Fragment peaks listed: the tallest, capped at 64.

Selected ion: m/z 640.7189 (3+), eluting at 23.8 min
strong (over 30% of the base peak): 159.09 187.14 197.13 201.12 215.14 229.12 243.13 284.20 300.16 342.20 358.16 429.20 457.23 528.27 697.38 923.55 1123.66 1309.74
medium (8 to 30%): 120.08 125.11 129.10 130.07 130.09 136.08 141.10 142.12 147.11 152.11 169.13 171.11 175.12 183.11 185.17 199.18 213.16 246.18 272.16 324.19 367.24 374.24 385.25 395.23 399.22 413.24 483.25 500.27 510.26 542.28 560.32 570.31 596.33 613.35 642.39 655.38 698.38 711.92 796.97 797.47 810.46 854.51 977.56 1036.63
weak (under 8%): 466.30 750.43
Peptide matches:
- LTLGLLWSIILHWQVK | 0.99
Molecular formula: C95H150N22O20 | Mass error: -2.5 ppm | Residues the ladder does not order: L1-T2
Ion assignments: y1-H2O at 129.10; y1-NH3 at 130.09; y1 at 147.11; imm. W at 159.09; a2 at 187.14; b2-H2O at 197.13; b2 at 215.14; y2 at 246.18; internal TLG at 272.16; internal LGL at 284.20; b4-H2O at 367.24; y3 at 374.24; b4 at 385.25; y4 at 560.32; y10^2+ at 655.38; y5 at 697.38; y11^2+ at 711.92; y13^2+ at 796.97; y13^2+ 13C at 797.47; y6 at 810.46; y7 at 923.55; y8 at 1036.63; y9 at 1123.66; y10 at 1309.74

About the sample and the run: Conditions of this sample: strain: H9c2. Digestion of the proteins employed trypsin. Dissociation method: HCD.